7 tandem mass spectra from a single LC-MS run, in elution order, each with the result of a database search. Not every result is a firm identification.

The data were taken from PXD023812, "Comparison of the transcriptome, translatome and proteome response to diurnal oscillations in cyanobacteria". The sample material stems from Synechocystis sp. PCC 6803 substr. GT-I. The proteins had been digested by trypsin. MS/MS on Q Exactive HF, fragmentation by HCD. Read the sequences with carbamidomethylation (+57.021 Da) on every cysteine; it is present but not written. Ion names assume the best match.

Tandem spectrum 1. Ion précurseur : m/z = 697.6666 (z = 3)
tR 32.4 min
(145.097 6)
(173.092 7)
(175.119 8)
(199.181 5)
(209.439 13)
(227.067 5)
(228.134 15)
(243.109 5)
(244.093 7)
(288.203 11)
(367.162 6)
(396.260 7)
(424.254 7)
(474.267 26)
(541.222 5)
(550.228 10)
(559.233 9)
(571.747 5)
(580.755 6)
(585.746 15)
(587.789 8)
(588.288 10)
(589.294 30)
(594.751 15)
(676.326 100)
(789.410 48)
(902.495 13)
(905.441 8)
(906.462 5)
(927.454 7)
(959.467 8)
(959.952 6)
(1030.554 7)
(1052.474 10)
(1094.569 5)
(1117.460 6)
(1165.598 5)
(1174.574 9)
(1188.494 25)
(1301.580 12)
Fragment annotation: {"y1": 175.119, "y2": 288.203, "y4": 474.267, "y5": 589.294, "y6": 676.326, "y7": 789.410, "y8": 902.495, "y10": 1030.554, "b2": 173.092, "b12": 1117.460, "b12^2+": 559.233, "b13": 1188.494, "b13^2+": 594.751, "b14": 1301.580, "b12-H2O^2+": 550.228, "b13-H2O^2+": 585.746, "a2": 145.097}
Best match: ATGTM(+15.99)GEHSATGALLSN(+0.98)GEIR at M+1
Probability: 70%
Competing matches: something else (30%)

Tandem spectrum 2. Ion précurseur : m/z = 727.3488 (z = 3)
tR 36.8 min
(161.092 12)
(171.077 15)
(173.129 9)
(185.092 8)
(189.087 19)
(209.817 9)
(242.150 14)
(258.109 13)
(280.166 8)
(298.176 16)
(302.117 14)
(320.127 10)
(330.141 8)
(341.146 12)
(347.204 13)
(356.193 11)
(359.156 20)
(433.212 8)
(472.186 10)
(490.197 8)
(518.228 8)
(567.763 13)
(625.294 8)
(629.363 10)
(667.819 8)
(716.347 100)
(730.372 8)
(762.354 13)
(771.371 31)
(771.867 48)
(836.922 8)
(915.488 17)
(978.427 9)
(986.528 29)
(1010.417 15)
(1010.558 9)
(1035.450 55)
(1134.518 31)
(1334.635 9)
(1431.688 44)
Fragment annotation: {"y3": 347.204, "y5": 625.294, "y6": 762.354, "y8": 978.427, "y9": 1035.450, "y9^2+": 518.228, "y10": 1134.518, "y10^2+": 567.763, "y12": 1334.635, "y12^2+": 667.819, "y13": 1431.688, "y13^2+": 716.347, "y15^2+": 836.922, "b2": 189.087, "y14-H2O^2+": 771.371, "y14-NH3^2+": 771.867, "b2-H2O": 171.077, "b3-H2O": 258.109, "b4-H2O": 359.156, "b5-H2O": 490.197, "a2": 161.092, "int PS": 185.092, "int LQ": 242.150, "int PSI-H2O": 280.166, "int PSI": 298.176, "int STM-H2O": 302.117, "int STM": 320.127, "int STML": 433.212}
Best match: STSTMLQPSIVGSEHYDTAR
Probability: 99%
Chemical formula: C91H146N26O34S | Explained intensity: 79% | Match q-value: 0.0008 | Residues the ladder does not order: S1-T2, S3-M5, L6-Q7, S9-I10, S13-E14, Y16-D17, T18-R20

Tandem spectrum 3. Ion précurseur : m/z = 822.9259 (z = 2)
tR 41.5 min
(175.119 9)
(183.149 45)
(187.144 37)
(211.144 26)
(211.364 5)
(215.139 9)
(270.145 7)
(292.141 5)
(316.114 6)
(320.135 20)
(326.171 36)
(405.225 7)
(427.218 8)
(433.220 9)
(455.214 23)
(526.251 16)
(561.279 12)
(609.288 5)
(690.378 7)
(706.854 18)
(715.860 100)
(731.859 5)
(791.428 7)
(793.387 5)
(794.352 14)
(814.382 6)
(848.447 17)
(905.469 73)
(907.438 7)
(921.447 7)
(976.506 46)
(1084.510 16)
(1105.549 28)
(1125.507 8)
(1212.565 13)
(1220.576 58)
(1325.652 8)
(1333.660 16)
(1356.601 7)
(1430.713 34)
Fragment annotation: {"y1": 175.119, "y6": 690.378, "y7": 791.428, "y8": 848.447, "y9": 905.469, "y10": 976.506, "y11": 1105.549, "y12": 1220.576, "y13": 1333.660, "y14": 1430.713, "y14^2+": 715.860, "b2": 215.139, "b11": 1084.510, "y14-H2O^2+": 706.854, "a2": 187.144, "int IP-CO": 183.149, "int IP": 211.144, "int DEA": 316.114, "int PLD": 326.171, "int PLDE": 455.214, "int PLDEA": 526.251}
Best match: TIPLDEAGGTT(+27.99)TLTAR
Probability: 30%
Competing matches: TIPLDEAGGTTT(+27.99)LTAR (30%); TIPLDEAGGTTTLT(+27.99)AR (30%); something else (10%)
Same sequence; the site is what is uncertain.

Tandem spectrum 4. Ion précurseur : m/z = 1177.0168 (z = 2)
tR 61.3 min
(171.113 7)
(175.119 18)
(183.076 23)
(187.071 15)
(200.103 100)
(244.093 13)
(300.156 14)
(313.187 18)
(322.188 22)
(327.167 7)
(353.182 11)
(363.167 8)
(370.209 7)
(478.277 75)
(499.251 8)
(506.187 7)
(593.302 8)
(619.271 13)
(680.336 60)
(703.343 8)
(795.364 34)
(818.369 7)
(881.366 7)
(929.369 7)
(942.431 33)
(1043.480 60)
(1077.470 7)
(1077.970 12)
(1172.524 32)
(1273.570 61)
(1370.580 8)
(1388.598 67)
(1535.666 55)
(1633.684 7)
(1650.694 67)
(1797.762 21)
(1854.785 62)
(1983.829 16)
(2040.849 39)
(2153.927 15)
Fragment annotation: {"y1": 175.119, "y2": 322.188, "y4": 478.277, "y5": 593.302, "y6": 680.336, "y7": 795.364, "y8": 942.431, "y9": 1043.480, "y10": 1172.524, "y11": 1273.570, "y12": 1388.598, "y13": 1535.666, "y14": 1650.694, "y15": 1797.762, "y16": 1854.785, "y17": 1983.829, "y18": 2040.849, "y19": 2153.927, "y19^2+": 1077.470, "b2": 200.103, "b3": 313.187, "b4": 370.209, "b5": 499.251, "b7": 703.343, "b8": 818.369, "y12-H2O": 1370.580, "b2-NH3": 183.076, "b4-NH3": 353.182, "int LG": 171.113, "int GE": 187.071, "int GEG": 244.093, "int LGE": 300.156, "y19^2+ iso1": 1077.970}
Best match: AQLGEGFDFDTETFN(+0.98)SDGVFR
Probability: 99%
Chemical formula: C104H145N25O38 | Explained intensity: 95% | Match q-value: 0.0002 | Residues the ladder does not order: A1-Q2, G18-V19

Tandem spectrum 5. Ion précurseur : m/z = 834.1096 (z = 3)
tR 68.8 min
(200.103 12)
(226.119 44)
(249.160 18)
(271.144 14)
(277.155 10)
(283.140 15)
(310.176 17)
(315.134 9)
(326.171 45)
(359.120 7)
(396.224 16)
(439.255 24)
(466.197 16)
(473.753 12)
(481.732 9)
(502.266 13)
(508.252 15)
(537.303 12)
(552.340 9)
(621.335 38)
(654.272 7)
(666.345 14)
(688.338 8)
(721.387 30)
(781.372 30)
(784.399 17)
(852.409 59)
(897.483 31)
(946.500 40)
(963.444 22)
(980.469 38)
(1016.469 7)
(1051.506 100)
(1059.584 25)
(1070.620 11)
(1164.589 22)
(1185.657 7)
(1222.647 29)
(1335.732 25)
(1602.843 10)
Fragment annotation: {"y2": 310.176, "y4": 537.303, "y5": 666.345, "y6": 781.372, "y7": 852.409, "y8": 980.469, "y9": 1051.506, "y10": 1164.589, "y14": 1602.843, "b2": 277.155, "b4": 502.266, "b7": 784.399, "b8": 897.483, "b11": 1222.647, "b12": 1335.732, "y8-NH3": 963.444, "y8-H2O^2+": 481.732, "y12-NH3^2+": 688.338, "a2": 249.160, "int AQ": 200.103, "int PQ": 226.119, "int QPG": 283.140, "int PLD": 326.171, "int DEN": 359.120, "int PGQL": 396.224, "int LPLD": 439.255, "int PQPGQ": 508.252, "int PLDLI": 552.340, "int PQPGQL": 621.335}
Best match: LYPQPGQLPLDLIAQADENLYK at M+1
Probability: 99%
Chemical formula: C115H179N27O35 | Explained intensity: 80% | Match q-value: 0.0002 | Residues the ladder does not order: L1-Y2, P3-Q4, P5-Q7, P9-D11, N19-L20, Y21-K22

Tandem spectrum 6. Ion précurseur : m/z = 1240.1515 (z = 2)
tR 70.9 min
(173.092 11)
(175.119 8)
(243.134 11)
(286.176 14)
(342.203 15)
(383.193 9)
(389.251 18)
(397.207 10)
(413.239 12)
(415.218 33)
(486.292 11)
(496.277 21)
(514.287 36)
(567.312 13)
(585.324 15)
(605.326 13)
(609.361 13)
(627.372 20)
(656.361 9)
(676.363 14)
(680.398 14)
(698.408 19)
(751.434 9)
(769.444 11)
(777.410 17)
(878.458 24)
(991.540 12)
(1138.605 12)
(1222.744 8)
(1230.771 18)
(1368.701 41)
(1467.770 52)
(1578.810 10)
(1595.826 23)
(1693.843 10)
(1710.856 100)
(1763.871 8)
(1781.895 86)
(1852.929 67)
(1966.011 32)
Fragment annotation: {"y1": 175.119, "y3": 389.251, "y5": 605.326, "y6": 676.363, "y7": 777.410, "y8": 878.458, "y9": 991.540, "y10": 1138.605, "y12": 1368.701, "y13": 1467.770, "y14": 1595.826, "y15": 1710.856, "y16": 1781.895, "y17": 1852.929, "y18": 1966.011, "b2": 173.092, "b3": 286.176, "b4": 415.218, "b5": 514.287, "b6": 627.372, "b7": 698.408, "b8": 769.444, "y14-NH3": 1578.810, "y16-H2O": 1763.871, "b4-H2O": 397.207, "b5-H2O": 496.277, "b6-H2O": 609.361, "b7-H2O": 680.398, "b8-H2O": 751.434, "a5": 486.292, "int LE": 243.134, "int LEV": 342.203, "int ALEV": 413.239}
Best match: TALEVLAAN(+0.98)QVETFLTTATDLTR
Probability: 98%
Chemical formula: C108H179N27O39 | Explained intensity: 91% | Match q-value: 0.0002 | Residues the ladder does not order: T1-A2, E12-T13, T19-D20, L21-T22

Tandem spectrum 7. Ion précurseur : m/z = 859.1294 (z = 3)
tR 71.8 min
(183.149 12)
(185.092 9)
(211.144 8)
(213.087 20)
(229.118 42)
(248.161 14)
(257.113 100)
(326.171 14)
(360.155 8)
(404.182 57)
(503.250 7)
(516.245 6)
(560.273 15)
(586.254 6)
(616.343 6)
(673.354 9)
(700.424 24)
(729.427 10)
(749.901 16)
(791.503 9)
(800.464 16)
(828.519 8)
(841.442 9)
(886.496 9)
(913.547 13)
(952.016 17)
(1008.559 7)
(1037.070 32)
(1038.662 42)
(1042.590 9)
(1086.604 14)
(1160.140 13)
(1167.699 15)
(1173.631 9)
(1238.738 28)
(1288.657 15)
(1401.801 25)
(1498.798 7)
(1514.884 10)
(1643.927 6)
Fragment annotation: {"y2": 248.161, "y6": 700.424, "y7": 828.519, "y9": 1038.662, "y10": 1167.699, "y11": 1238.738, "y12": 1401.801, "y13": 1514.884, "y14": 1643.927, "y15^2+": 886.496, "y16^2+": 952.016, "y17^2+": 1008.559, "y18^2+": 1037.070, "y19^2+": 1086.604, "y20^2+": 1160.140, "b2": 257.113, "b3": 404.182, "b4": 503.250, "b5": 560.273, "b6": 673.354, "a2": 229.118, "int PI-CO": 183.149, "int PI": 211.144}
Best match: (+26.02)-TEFVGLMQELYAEPIKPELITK
Probability: 85%
Competing matches: something else (15%)
Explained intensity: 74% | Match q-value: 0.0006 | Residues the ladder does not order: T1-E2, P14-I15, P17-I20, T21-K22